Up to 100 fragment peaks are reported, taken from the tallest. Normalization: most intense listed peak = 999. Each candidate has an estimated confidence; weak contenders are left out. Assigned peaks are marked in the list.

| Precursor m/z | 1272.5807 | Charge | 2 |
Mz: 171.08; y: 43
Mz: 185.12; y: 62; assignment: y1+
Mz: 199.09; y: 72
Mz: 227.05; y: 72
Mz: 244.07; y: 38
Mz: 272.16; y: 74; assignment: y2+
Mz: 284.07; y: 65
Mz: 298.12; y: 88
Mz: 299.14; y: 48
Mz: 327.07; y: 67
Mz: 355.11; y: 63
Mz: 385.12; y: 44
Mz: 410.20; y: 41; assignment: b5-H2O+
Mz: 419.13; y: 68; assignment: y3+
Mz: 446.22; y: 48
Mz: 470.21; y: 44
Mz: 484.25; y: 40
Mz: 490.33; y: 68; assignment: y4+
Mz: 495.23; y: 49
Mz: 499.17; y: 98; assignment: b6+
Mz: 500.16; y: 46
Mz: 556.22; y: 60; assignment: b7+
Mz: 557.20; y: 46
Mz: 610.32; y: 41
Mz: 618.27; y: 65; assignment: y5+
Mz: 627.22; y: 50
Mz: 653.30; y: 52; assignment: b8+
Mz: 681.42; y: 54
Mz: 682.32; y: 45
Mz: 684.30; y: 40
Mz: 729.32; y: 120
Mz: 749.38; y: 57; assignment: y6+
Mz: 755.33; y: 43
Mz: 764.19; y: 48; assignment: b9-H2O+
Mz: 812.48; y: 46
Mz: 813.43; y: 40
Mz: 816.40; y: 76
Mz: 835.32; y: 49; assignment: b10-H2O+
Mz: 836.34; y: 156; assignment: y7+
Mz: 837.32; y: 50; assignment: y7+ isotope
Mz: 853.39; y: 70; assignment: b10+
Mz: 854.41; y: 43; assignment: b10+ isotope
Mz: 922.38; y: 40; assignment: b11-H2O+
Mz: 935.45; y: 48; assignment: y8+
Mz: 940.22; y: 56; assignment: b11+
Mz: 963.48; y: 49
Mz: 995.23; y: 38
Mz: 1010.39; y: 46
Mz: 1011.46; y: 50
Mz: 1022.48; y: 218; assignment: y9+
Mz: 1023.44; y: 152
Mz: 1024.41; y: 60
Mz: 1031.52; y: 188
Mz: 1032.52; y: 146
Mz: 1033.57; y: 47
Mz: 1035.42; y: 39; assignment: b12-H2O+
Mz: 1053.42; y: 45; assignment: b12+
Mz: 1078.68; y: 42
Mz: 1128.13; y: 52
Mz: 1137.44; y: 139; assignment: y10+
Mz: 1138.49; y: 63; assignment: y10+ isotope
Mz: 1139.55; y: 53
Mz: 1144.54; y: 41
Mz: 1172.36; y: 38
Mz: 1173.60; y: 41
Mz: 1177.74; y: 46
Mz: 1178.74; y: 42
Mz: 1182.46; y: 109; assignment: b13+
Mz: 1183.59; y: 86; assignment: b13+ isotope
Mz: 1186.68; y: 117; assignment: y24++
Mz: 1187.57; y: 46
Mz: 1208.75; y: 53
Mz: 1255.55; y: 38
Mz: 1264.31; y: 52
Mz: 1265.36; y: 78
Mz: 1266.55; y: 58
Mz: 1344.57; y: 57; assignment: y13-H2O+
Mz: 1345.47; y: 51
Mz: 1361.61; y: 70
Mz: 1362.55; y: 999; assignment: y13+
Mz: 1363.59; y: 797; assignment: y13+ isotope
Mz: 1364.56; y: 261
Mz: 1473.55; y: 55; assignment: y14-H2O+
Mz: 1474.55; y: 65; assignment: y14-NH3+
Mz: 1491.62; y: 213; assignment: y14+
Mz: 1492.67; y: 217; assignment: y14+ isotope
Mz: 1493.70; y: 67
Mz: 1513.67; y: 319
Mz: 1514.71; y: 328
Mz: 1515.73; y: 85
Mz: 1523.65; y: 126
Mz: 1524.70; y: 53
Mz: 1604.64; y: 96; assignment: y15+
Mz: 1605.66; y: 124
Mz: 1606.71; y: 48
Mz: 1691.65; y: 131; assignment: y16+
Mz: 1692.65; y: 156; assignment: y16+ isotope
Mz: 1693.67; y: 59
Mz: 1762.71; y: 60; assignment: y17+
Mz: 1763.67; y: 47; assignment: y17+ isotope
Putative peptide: GDPTGAGPEASLEPGADSVSMQAFSR(+10.01)
Conf.: near certain, 99%
Other possibilities: none
Modifications: a heavy SILAC label on R26; Error: -0.2 ppm; Share of listed intensity explained: 52%; Bonds covered: 19 of 25; Species: Homo sapiens

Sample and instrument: Species of origin: Homo sapiens. Recorded on Orbitrap Fusion. Fragments were measured at unit resolution, so match them within 0.5 m/z.